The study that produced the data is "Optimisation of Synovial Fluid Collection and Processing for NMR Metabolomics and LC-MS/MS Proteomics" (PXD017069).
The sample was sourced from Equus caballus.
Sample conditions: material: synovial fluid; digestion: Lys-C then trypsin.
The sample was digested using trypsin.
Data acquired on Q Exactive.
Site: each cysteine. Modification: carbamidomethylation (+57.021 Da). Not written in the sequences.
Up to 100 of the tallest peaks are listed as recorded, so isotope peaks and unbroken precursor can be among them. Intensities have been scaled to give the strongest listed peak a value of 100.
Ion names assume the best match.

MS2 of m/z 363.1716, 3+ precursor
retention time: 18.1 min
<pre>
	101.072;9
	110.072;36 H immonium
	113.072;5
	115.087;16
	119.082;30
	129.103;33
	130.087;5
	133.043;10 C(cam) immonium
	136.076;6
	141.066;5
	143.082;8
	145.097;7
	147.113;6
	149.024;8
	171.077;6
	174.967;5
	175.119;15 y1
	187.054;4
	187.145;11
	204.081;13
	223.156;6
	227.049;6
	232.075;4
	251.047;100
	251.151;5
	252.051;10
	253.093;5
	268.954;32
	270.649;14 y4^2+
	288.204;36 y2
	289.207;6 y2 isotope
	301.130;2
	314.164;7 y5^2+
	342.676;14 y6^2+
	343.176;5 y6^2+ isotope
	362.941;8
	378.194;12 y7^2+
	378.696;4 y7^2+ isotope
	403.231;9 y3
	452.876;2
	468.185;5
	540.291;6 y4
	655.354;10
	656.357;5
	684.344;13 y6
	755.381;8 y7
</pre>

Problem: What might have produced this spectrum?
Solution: TCAAGSHDLR, probability 99%

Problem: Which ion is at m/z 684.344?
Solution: Identity of m/z 684.344: y6 - the last 6 residues (GSHDLR), charge 1+.